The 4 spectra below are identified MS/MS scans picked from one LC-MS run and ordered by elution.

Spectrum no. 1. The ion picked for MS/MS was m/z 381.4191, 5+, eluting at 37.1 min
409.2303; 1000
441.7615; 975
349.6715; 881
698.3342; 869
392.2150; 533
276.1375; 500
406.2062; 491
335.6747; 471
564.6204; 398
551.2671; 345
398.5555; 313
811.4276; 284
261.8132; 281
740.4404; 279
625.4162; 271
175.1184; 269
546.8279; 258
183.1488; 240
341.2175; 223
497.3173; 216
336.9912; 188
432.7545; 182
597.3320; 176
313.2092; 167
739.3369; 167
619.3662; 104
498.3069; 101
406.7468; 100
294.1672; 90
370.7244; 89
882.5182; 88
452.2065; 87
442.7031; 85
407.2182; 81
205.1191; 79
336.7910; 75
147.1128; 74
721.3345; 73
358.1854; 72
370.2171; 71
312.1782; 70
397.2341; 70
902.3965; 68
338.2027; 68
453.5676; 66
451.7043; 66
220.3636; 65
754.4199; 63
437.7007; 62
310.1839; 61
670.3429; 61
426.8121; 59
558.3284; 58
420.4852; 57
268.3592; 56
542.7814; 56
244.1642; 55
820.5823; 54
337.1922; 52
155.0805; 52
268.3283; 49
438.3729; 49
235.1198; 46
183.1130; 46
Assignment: RHEQFIPIAADKRPPK
Estimated confidence: high
Calculated mass: 1902.0588 Da
Fragment ions: y8²⁺ 441.7615, b5²⁺ 349.6715, b5 698.3342, b4²⁺ 276.1375, b4 551.2671, b6 811.4276, y6 740.4404, y5 625.4162, y10²⁺ 546.8279, y3 341.2175, y4 497.3173, y8-H2O²⁺ 432.7545, y5²⁺ 313.2092, y9²⁺ 498.3069, b2 294.1672, y6²⁺ 370.7244, y8 882.5182, y1 147.1128, y7-H2O²⁺ 397.2341, a5 670.3429, y2 244.1642

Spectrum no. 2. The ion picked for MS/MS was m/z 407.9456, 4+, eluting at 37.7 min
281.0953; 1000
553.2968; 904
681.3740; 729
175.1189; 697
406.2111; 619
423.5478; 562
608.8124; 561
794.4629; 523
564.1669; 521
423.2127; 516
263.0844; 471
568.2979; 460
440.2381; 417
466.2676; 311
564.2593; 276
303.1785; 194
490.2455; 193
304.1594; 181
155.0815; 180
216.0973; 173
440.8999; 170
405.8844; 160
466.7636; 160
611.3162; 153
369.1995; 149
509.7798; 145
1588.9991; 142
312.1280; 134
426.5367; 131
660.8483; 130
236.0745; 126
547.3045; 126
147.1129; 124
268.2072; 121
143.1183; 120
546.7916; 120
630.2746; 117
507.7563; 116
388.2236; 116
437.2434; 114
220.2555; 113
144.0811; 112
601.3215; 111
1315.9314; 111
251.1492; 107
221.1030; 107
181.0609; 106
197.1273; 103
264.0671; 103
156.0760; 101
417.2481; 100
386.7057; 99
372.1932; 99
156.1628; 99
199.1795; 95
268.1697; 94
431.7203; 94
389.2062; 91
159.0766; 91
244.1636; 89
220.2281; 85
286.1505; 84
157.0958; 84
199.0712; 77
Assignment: C[Carbamidomethyl]FSQ[Deamidated]SSHLIQHQR
Estimated confidence: fairly high
Other contenders: C[Carbamidomethyl]FSQSSHLIQHQR isolated at M+1 - very low
Calculated mass: 1627.7525 Da
Fragment ions (best match): y9²⁺ 553.2968, y5 681.3740, y1 175.1189, y10-H2O²⁺ 608.8124, y6 794.4629, y3-NH3 423.2127, y4 568.2979, y3 440.2381, y7²⁺ 466.2676, y2 303.1785, y12³⁺ 490.2455, y9³⁺ 369.1995, y8²⁺ 509.7798, internal SSH 312.1280, internal HL 251.1492, y2-NH3 286.1505

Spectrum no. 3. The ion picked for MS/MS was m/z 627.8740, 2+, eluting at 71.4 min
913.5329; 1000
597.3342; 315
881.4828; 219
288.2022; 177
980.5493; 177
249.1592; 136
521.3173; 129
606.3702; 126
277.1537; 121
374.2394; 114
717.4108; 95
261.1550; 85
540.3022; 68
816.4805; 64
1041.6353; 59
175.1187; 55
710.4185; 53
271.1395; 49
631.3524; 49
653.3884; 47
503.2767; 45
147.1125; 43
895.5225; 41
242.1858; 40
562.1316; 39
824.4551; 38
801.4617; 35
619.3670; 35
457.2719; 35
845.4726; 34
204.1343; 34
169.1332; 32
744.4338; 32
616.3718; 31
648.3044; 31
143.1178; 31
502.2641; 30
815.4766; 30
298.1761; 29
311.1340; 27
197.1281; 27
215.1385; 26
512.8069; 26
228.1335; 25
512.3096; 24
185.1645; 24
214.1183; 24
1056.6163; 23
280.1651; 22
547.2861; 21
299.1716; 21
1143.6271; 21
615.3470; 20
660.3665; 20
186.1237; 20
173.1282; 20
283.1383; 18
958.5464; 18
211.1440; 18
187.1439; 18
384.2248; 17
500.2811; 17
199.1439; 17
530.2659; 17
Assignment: [Carbamyl]-GIKPVTLELGGK
Estimated confidence: high
Calculated mass: 1253.7343 Da
Fragment ions: y9 913.5329, y10²⁺ 521.3173, y4 374.2394, y7 717.4108, y3 261.1550, internal PVTLE 540.3022, y8 816.4805, y10 1041.6353, internal PVTLEL 653.3884, y5 503.2767, y1 147.1125, y9-H2O 895.5225, internal IK 242.1858, y9²⁺ 457.2719, y2 204.1343, internal PV-CO 169.1332, internal PVT 298.1761, internal PV 197.1281, internal TL 215.1385, y10-NH3²⁺ 512.8069, internal LGG 228.1335, y10-H2O²⁺ 512.3096, b2 214.1183, internal PVT-H2O 280.1651, a2 186.1237, internal TL-CO 187.1439

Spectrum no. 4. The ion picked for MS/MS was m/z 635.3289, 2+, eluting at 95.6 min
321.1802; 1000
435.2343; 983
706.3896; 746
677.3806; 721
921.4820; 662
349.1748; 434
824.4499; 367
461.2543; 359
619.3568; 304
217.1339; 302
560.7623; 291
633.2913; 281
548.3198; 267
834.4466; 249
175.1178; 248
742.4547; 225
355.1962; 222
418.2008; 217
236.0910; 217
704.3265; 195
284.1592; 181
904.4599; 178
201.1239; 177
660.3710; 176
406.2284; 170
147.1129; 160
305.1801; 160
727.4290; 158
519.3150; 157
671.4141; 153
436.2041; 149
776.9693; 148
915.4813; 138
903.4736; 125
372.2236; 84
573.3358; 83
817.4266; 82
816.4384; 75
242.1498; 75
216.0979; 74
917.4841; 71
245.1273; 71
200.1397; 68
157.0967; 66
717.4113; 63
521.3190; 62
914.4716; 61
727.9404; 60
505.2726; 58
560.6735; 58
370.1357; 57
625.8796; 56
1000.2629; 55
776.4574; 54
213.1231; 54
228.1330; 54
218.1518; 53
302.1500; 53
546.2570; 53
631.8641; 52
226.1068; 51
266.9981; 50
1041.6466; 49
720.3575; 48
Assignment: [Carbamyl]-AFSPFGTITSAK
Estimated confidence: high
Calculated mass: 1268.6401 Da
Fragment ions: y7 677.3806, y8 824.4499, y9²⁺ 461.2543, y2-NH3 201.1239, y4 406.2284, y1 147.1129, y3 305.1801, y5 519.3150, y2-H2O 200.1397, y2 218.1518, internal PFG 302.1500

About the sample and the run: The sample comes from Homo sapiens. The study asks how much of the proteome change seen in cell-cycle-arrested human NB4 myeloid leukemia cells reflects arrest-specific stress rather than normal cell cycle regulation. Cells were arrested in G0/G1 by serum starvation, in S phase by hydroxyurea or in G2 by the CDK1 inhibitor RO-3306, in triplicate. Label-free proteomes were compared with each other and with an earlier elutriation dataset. Experimental condition: strain: NB4; material: cells; medium: RPMI-1640; method: label-free nanoLC-MS/MS, Q Exactive, Top10 HCD. Protein digestion was performed with trypsin. Which fragmentation method? HCD.